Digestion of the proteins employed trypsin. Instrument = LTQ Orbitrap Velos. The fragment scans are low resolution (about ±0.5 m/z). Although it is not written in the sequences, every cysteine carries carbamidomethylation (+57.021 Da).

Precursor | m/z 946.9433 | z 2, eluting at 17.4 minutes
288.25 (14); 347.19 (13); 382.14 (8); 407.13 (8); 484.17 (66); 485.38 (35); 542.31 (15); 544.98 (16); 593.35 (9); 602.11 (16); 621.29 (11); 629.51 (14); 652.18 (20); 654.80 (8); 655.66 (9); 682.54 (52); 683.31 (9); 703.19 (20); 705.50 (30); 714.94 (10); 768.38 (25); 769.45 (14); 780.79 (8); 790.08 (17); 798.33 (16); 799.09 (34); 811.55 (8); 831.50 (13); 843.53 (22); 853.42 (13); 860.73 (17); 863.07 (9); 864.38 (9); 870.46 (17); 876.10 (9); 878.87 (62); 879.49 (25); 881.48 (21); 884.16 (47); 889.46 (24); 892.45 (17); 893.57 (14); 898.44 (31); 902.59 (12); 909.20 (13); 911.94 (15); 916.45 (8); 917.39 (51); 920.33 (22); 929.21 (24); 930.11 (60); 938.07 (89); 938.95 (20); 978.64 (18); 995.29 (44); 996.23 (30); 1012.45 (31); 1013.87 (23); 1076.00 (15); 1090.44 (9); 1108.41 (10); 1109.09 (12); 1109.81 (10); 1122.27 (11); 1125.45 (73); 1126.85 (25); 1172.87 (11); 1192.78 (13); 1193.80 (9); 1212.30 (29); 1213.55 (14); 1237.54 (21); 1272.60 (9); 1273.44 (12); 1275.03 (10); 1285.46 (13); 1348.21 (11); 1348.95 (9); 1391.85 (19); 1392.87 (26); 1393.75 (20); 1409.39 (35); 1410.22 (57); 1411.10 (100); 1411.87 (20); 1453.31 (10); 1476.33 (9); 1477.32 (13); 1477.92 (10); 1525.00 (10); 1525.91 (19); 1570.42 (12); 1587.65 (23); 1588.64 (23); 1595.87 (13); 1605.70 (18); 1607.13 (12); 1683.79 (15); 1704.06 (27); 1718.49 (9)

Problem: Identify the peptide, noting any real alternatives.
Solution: HCADHFLNSEHKEIR
How sure: confident, 99%

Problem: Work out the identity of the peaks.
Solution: 288.25 -> y2, 682.54 -> y5, 811.55 -> y6, 898.44 -> y7, 1012.45 -> y8, 1125.45 -> y9, 1272.60 -> y10, 1409.39 -> y11, 705.50 -> y11^2, 1595.87 -> y13, 798.33 -> y13^2, 878.87 -> y14^2, 484.17 -> b4, 621.29 -> b5, 768.38 -> b6, 995.29 -> b8, 1605.70 -> b13, 1587.65 -> b13-H2O, 881.48 -> b7 or y7-NH3, 938.07 -> parent-H2O^2, 769.45 -> b6 13C, 996.23 -> b8 13C